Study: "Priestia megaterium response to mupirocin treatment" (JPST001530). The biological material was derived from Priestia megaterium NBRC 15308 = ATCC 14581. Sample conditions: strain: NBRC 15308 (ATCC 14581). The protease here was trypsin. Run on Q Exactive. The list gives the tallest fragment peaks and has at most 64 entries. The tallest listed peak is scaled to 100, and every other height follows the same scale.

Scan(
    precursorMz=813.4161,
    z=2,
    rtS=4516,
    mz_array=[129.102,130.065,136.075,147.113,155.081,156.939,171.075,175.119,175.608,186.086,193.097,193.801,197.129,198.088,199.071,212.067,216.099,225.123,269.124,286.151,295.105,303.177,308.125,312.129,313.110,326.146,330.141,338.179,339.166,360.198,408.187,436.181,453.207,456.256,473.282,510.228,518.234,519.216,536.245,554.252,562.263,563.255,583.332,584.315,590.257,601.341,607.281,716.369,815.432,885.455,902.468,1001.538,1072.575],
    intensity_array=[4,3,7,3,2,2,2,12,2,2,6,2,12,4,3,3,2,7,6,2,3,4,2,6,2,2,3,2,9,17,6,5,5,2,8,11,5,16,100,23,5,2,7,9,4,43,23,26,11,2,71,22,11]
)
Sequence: [Gln->pyro-Glu]-QLNNTAVSVDQLGQR (confident, 99%)
Modifications: cyclisation to pyroglutamate on the N-terminus
Intensity explained: 79%
Bond coverage: 13 of 14
Precursor neutral mass: 1624.818 Da
Order taken from the database: Q1-L2
What each peak is:
| m/z | ion |
|---|---|
| 175.12 | y1 |
| 303.18 | y2 |
| 360.20 | y3 |
| 473.28 | y4 |
| 601.34 | y5 |
| 716.37 | y6 |
| 815.43 | y7 |
| 902.47 | y8 |
| 1001.54 | y9 |
| 1072.58 | y10 |
| 225.12 | b2 |
| 339.17 | b3 |
| 453.21 | b4 |
| 554.25 | b5 |
| 286.15 | y2-NH3 |
| 456.26 | y4-NH3 |
| 584.32 | y5-NH3 |
| 436.18 | b4-NH3 |
| 536.25 | b5-H2O |
| 607.28 | b6-H2O |
| 197.13 | a2 |
| 186.09 | GQ internal |
| 198.09 | NT-H2O internal |
| 216.10 | NT internal |
| 312.13 | NNT-H2O internal |
| 330.14 | NNT internal |